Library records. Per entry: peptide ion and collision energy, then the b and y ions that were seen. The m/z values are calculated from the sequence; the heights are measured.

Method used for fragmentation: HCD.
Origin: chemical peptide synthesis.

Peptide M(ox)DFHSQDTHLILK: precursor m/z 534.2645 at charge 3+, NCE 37
147.113 : 100.0 y(1) / 558.214 : 86.1 b(9)^2 / 260.197 : 79.0 y(2) / 362.739 : 46.0 y(6)^2 /
486.365 : 45.0 y(4) / 596.328 : 33.6 y(10)^2 / 373.281 : 32.2 y(3) / 978.362 : 29.5 b(8) /
614.756 : 29.4 b(10)^2 / 312.216 : 28.9 y(5)^2 / 263.070 : 28.5 b(2) / 877.315 : 26.0 b(7) /
1054.589 : 21.1 y(9) / 623.424 : 20.9 y(5) / 527.798 : 20.7 y(9)^2 / 839.499 : 17.6 y(7) /
489.685 : 15.0 b(8)^2 / 724.472 : 14.6 y(6) / 410.138 : 14.0 b(3) / 547.197 : 10.2 b(4) /
634.229 : 6.2 b(5) / 727.375 : 5.9 y(12)^2 / 439.161 : 4.8 b(7)^2 / 669.862 : 4.7 y(11)^2 /
1115.421 : 4.5 b(9) / 967.557 : 4.4 y(8) / 671.298 : 4.1 b(11)^2 / 762.288 : 2.6 b(6) /
420.253 : 2.3 y(7)^2

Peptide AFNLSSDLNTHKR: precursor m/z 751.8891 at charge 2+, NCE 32
1057.538 : 100.0 y(9) / 970.506 : 50.0 y(8) / 333.156 : 47.9 b(3) / 219.113 : 27.7 b(2) /
1170.623 : 22.2 y(10) / 175.119 : 22.2 y(1) / 1284.666 : 22.0 y(11) / 768.448 : 21.4 y(6) /
883.474 : 18.7 y(7) / 642.836 : 15.9 y(11)^2 / 655.363 : 14.6 y(5) / 529.273 : 12.9 y(9)^2 /
541.320 : 9.7 y(4) / 585.815 : 8.5 y(10)^2 / 446.240 : 8.3 b(4) / 303.214 : 6.8 y(2) /
716.371 : 5.4 y(12)^2 / 440.273 : 5.0 y(3) / 533.272 : 4.8 b(5) / 1328.659 : 3.7 b(12)

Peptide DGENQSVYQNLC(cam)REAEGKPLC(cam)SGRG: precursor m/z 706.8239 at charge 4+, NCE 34
746.361 : 100.0 y(7) / 373.684 : 35.9 y(7)^2 / 698.998 : 26.0 y(18)^3 / 536.225 : 24.5 y(5) /
173.056 : 19.2 b(2) / 902.433 : 16.9 y(16)^2 / 302.098 : 15.8 b(3) / 1047.994 : 15.4 y(18)^2 /
966.462 : 14.9 y(17)^2 / 416.141 : 13.0 b(4) / 649.309 : 12.1 y(6) / 761.032 : 12.0 y(20)^3 /
644.644 : 9.8 y(17)^3 / 931.478 : 8.1 y(9) / 466.243 : 8.0 y(9)^2 / 845.412 : 7.1 y(15)^2 /
788.870 : 7.0 y(14)^2 / 376.194 : 5.7 y(4) / 732.021 : 5.7 y(19)^3 / 1060.520 : 5.3 y(10) /
1141.044 : 4.6 y(20)^2 / 1097.528 : 4.4 y(19)^2 / 544.200 : 4.0 b(5) / 601.958 : 3.9 y(16)^3 /
566.282 : 3.1 y(11)^2 / 526.249 : 2.7 y(14)^3 / 289.162 : 2.0 y(3) / 437.732 : 2.0 y(8)^2 /
530.764 : 1.7 y(10)^2

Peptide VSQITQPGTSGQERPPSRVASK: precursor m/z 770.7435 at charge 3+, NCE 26
827.437 : 100.0 y(16)^2 / 941.990 : 55.5 y(18)^2 / 998.532 : 19.5 y(19)^2 / 891.466 : 19.3 y(17)^2 /
315.166 : 8.3 b(3) / 428.250 : 6.0 b(4) / 657.357 : 5.4 b(6) / 1062.561 : 2.9 y(20)^2 /
1106.078 : 2.9 y(21)^2 / 778.911 : 2.1 y(15)^2 / 529.298 : 1.9 b(5) / 699.876 : 1.8 y(13)^2 /
656.360 : 1.2 y(12)^2 / 187.108 : 0.8 b(2) / 997.590 : 0.7 y(9) / 841.489 : 0.7 y(8) /
750.400 : 0.7 y(14)^2 / 912.479 : 0.5 b(9) / 627.849 : 0.5 y(11)^2

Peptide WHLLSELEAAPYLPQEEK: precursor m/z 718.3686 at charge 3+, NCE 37
630.309 : 100.0 y(5) / 766.388 : 28.3 b(6) / 1003.509 : 28.2 y(8) / 743.393 : 23.7 y(6) /
324.146 : 23.1 b(2) / 879.472 : 21.2 b(7) / 437.230 : 21.2 b(3) / 1008.515 : 13.2 b(8) /
906.457 : 10.1 y(7) / 147.113 : 9.8 y(1) / 405.198 : 9.0 y(3) / 550.314 : 8.8 b(4) /
1079.552 : 6.9 b(9) / 502.258 : 6.0 y(8)^2 / 637.346 : 5.3 b(5) / 533.257 : 4.6 y(4) /
276.155 : 3.8 y(2) / 440.240 : 3.6 b(7)^2 / 1150.589 : 3.3 b(10) / 315.658 : 1.9 y(5)^2 /
383.698 : 1.8 b(6)^2

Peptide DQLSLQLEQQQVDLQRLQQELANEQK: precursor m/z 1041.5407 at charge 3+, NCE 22
244.093 : 100.0 b(2) / 1219.635 : 57.0 y(20)^2 / 1283.665 : 52.0 y(21)^2 / 1163.093 : 51.8 y(19)^2 /
357.177 : 49.1 b(3) / 1383.723 : 42.6 y(23)^2 / 444.209 : 33.3 b(4) / 1098.572 : 26.2 y(18)^2 /
1340.207 : 24.9 y(22)^2 / 798.436 : 22.8 b(7) / 856.950 : 22.6 y(14)^2 / 685.352 : 20.3 b(6) /
1034.543 : 19.6 y(17)^2 / 799.436 : 15.8 y(13)^2 / 970.513 : 15.2 y(16)^2 / 1440.265 : 12.7 y(24)^2 /
557.293 : 12.0 b(5) / 906.484 : 11.8 y(15)^2 / 678.865 : 11.0 y(11)^2 / 742.894 : 9.8 y(12)^2 /
927.478 : 8.9 b(8) / 589.294 : 6.1 y(5) / 518.257 : 5.9 y(4) / 1211.122 : 5.1 b(20)^2 /
959.479 : 4.4 y(8) / 275.171 : 4.2 y(2) / 1055.537 : 4.1 b(9) / 1410.722 : 4.0 b(12) /
962.000 : 3.9 b(16)^2 / 702.378 : 3.9 y(6) / 1183.595 : 3.7 b(10) / 831.421 : 3.4 y(7) /
1087.538 : 3.4 y(9) / 1082.572 : 2.7 b(18)^2 / 1200.622 : 2.7 y(10) / 1018.542 : 2.5 b(17)^2 /
404.214 : 2.5 y(3) / 1311.654 : 2.5 b(11) / 147.113 : 2.2 y(1) / 1303.183 : 1.8 b(22)^2 /
416.214 : 1.8 y(7)^2 / 1146.601 : 1.6 b(19)^2 / 1267.664 : 1.5 b(21)^2 / 1525.749 : 1.0 b(13) /
1597.866 : 0.8 y(13) / 1638.833 : 0.8 b(14)

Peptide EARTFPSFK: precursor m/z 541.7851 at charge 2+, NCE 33
789.389 : 100.0 b(7) / 147.113 : 94.4 y(1) / 605.304 : 62.2 b(5) / 936.457 : 57.1 b(8) /
294.181 : 55.6 y(2) / 477.264 : 46.5 y(8)^2 / 478.266 : 35.2 y(4) / 351.682 : 13.4 b(6)^2 /
381.213 : 12.1 y(3) / 357.188 : 9.2 b(3) / 726.382 : 8.6 y(6) / 458.236 : 7.7 b(4) /
625.334 : 6.5 y(5) / 702.357 : 5.6 b(6) / 395.198 : 4.8 b(7)^2 / 303.156 : 3.2 b(5)^2 /
201.087 : 1.6 b(2) / 882.483 : 1.5 y(7) / 441.745 : 1.4 y(7)^2

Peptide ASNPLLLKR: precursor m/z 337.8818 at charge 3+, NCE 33
529.382 : 100.0 y(4) / 642.466 : 55.1 y(5) / 739.519 : 51.0 y(6) / 175.119 : 50.5 y(1) /
416.298 : 41.7 y(3) / 370.263 : 29.5 y(6)^2 / 303.214 : 13.3 y(2) / 159.076 : 10.6 b(2) /
321.737 : 6.1 y(5)^2 / 427.285 : 2.6 y(7)^2 / 265.195 : 2.5 y(4)^2 / 273.119 : 2.2 b(3) /
370.172 : 1.0 b(4)